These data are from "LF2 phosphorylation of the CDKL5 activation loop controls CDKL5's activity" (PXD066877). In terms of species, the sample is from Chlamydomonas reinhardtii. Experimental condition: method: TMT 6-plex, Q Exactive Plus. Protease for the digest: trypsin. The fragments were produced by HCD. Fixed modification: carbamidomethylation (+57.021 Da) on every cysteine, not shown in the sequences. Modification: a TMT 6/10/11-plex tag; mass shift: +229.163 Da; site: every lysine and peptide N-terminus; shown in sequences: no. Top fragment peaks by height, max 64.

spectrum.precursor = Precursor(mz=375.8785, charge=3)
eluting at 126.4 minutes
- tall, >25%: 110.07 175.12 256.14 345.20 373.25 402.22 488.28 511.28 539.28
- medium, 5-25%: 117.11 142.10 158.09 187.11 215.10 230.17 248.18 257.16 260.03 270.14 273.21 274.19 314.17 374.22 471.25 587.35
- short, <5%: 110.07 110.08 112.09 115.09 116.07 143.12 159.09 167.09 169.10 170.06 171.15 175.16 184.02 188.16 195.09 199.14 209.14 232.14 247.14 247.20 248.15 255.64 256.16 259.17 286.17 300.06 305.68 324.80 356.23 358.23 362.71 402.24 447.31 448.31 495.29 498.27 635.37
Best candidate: N(+0.98)GHVDVVR
Confidence: very strong, 99%
Formula: C45[13C]4H81N14[15N]O15; Calculated mass: 1124.6141 Da; Bonds covered: 7 of 7; Protein: Heterokaryon incompatibility domain-containing protein (CHLRE_05g245500v5, A0A2K3DS71); Protein positions: 1104-1111; Species: Chlamydomonas reinhardtii; Observed mass: 1124.614 Da; Order not shown by the fragments: none
Matched peaks:
m/z 175.12: y1
m/z 274.19: y2
m/z 373.25: y3
m/z 488.28: y4
m/z 587.35: y5
m/z 362.71: y6^2+
m/z 345.20: b1
m/z 402.22: b2
m/z 539.28: b3
m/z 270.14: b3^2+
m/z 158.09: y1-17
m/z 257.16: y2-17
m/z 356.23: y3-17
m/z 471.25: y4-17
m/z 374.22: a2
m/z 511.28: a3
m/z 167.09: GH-28 internal
m/z 171.15: VV-28 internal
m/z 187.11: VD-28 internal
m/z 195.09: GH internal
m/z 199.14: VV internal
m/z 215.10: VD internal
m/z 314.17: VDV internal
m/z 110.07: imm(H)
m/z 112.09: imm(R-17)
m/z 230.17: tag ion